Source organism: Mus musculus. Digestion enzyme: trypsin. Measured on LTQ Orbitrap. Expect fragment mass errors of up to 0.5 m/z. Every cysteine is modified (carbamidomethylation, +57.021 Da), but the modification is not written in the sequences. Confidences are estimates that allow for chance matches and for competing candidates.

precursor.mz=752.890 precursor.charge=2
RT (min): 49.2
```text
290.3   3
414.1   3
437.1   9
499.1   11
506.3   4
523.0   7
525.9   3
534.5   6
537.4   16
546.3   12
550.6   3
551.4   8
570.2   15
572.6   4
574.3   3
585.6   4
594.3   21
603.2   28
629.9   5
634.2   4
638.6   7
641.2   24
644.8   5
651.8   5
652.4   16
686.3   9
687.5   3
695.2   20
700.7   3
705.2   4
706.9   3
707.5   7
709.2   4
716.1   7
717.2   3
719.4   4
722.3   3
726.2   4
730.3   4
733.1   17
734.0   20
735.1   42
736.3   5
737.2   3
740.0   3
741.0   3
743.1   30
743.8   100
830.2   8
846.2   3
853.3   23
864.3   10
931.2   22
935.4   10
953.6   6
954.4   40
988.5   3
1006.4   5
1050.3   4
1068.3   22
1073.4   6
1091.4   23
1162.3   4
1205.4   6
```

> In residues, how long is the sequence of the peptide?
Peptide length = 14 residues.

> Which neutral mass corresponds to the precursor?
That works out to 1503.765 Da: (m/z − 1.00728) × 2.

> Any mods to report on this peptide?
The answer is yes: a heavy SILAC label on R14.

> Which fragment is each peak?
414.1 is b4 | 499.1 is y4 | 537.4 is y10-H2O++ | 546.3 is y10++ | 551.4 is b5 | 570.2 is y5 | 634.2 is b6-H2O | 641.2 is y6 | 652.4 is b6 | 686.3 is y13-H2O++ | 695.2 is y13++ | 743.8 is precursor-H2O++ | 853.3 is y8 | 864.3 is b8 | 935.4 is b9 | 954.4 is y9 | 988.5 is b10-H2O | 1006.4 is b10 | 1073.4 is y10-H2O | 1091.4 is y10

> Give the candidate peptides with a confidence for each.
1. DLNAHTVLAASCAR(+6.02) (confidence 99%)